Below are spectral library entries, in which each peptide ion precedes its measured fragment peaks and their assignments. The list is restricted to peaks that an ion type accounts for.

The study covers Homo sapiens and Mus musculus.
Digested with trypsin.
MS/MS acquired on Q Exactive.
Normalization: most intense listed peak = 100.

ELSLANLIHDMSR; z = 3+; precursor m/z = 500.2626
```text
110.071 <50.9> [immonium H]
175.119 <11.1> [y1]
215.139 <81.2> [a2]
225.123 <15.6> [b2-H2O]
243.134 <11.1> [b2]
272.160 <6.6> [SLA internal]
299.170 <28.6> [LAN internal]
312.155 <12.9> [b3-H2O]
323.142 <31.7> [y5^2+]
379.683 <12.7> [y6^2+]
393.191 <19.1> [y3]
436.223 <13.4> [y7^2+]
493.246 <24.1> [y8^2+]
508.216 <27.7> [y4]
520.257 <7.7> [y9-NH3^2+]
528.766 <71.2> [y9^2+]
585.313 <11.3> [y10^2+]
628.824 <20.2> [y11^2+]
645.276 <100.0> [y5]
758.360 <53.4> [y6]
871.444 <14.9> [y7]
985.480 <14.4> [y8]
1056.527 <16.8> [y9]
```
Match probability: 0.99

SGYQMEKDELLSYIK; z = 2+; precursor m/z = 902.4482
```text
129.102 <48.3> [y1-H2O]
130.086 <21.8> [y1-NH3]
136.076 <100.0> [immonium Y]
147.113 <44.1> [y1]
201.123 <20.4> [LS internal]
240.132 <8.0> [EK-H2O internal]
251.102 <5.2> [SY internal]
258.144 <5.1> [EK internal]
260.197 <28.9> [y2]
292.129 <14.5> [YQ internal]
308.124 <17.3> [b3]
349.148 <4.2> [GYQ internal]
423.262 <15.3> [y3]
436.181 <17.4> [b4]
510.292 <30.0> [y4]
567.220 <10.1> [b5]
591.258 <6.1> [b10^2+]
623.373 <7.4> [y5]
691.320 <5.8> [b12^2+]
696.262 <8.5> [b6]
736.463 <4.2> [y6]
740.384 <11.6> [y12-NH3^2+]
748.886 <7.5> [y12^2+]
830.418 <14.0> [y13^2+]
865.491 <7.0> [y7]
893.431 <8.5> [prec-H2O^2+]
893.938 <16.1> [prec-NH3^2+]
980.531 <19.7> [y8]
1068.436 <11.1> [b9]
1108.628 <19.5> [y9]
1181.520 <15.8> [b10]
1237.676 <22.1> [y10]
1294.600 <8.9> [b11]
1363.625 <12.1> [b12-H2O]
1368.713 <26.1> [y11]
1381.618 <7.3> [b12]
1544.693 <6.4> [b13]
```
Match probability: 0.99

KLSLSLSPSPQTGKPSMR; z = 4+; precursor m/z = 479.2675
```text
175.119 <23.6> [y1]
245.626 <7.3> [y4^2+]
327.167 <5.3> [PQT internal]
329.217 <4.3> [b3]
334.511 <5.5> [y9^3+]
365.227 <6.5> [b7^2+]
395.872 <18.2> [y11^3+]
442.303 <7.0> [b4]
443.730 <4.6> [y8-H2O^2+]
444.226 <9.0> [y8-NH3^2+]
452.736 <5.9> [y8^2+]
490.238 <37.6> [y4]
492.257 <11.8> [y9-H2O^2+]
501.263 <100.0> [y9^2+]
511.324 <21.3> [b5-H2O]
529.334 <24.3> [b5]
535.774 <8.1> [y10-H2O^2+]
544.779 <34.5> [y10^2+]
584.294 <5.0> [y11-H2O^2+]
593.305 <41.4> [y11^2+]
614.421 <10.7> [a6]
618.341 <5.0> [y5]
624.406 <8.4> [b6-H2O]
636.820 <13.5> [y12^2+]
642.418 <32.0> [b6]
675.359 <17.4> [y6]
711.442 <6.4> [b7-H2O]
776.407 <33.3> [y7]
904.462 <8.5> [y8]
1001.518 <14.3> [y9]
1088.558 <4.0> [y10]
```
Match probability: 0.99

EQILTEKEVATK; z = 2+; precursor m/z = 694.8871
```text
101.072 <18.1> [immonium Q]
102.056 <17.8> [a1]
129.102 <100.0> [y1-H2O]
130.086 <18.9> [y1-NH3]
143.118 <7.1> [VA-CO internal]
147.113 <43.6> [y1]
171.113 <6.6> [VA internal]
187.145 <6.1> [LT-CO internal]
201.124 <12.6> [EV-CO internal]
215.139 <6.0> [LT internal]
229.119 <6.9> [EV internal]
230.115 <7.1> [a2]
230.150 <10.7> [y2-H2O]
240.098 <36.2> [b2-H2O]
241.082 <11.6> [b2-NH3]
248.161 <20.2> [y2]
258.108 <78.3> [b2]
319.199 <15.2> [y3]
353.183 <36.4> [b3-H2O]
371.192 <31.8> [b3]
418.268 <10.4> [y4]
466.267 <7.1> [b4-H2O]
509.792 <11.1> [y9^2+]
529.300 <7.1> [y5-H2O]
547.310 <8.4> [y5]
566.334 <25.4> [y10^2+]
567.317 <9.7> [b5-H2O]
621.850 <6.2> [y11-NH3^2+]
675.407 <13.6> [y6]
685.885 <56.9> [prec-H2O^2+]
786.433 <9.4> [y7-H2O]
804.446 <18.1> [y7]
887.490 <5.9> [y8-H2O]
905.491 <75.6> [y8]
1018.576 <59.2> [y9]
1131.655 <26.2> [y10]
```
Match probability: 0.99

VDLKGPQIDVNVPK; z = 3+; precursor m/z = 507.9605
```text
129.103 <100.0> [y1-H2O]
130.086 <18.0> [y1-NH3]
147.113 <34.2> [y1]
187.108 <21.8> [a2]
215.103 <16.5> [b2]
226.155 <9.0> [y2-H2O]
244.166 <51.0> [y2]
457.276 <4.9> [y4]
556.348 <6.4> [y5]
597.845 <8.8> [y11^2+]
654.387 <7.5> [y12^2+]
671.373 <12.2> [y6]
711.904 <11.1> [y13^2+]
738.419 <7.9> [b7]
784.454 <8.2> [y7]
1009.566 <6.9> [y9]
1066.592 <15.5> [y10]
1179.641 <5.9> [b11]
```
Match probability: 0.99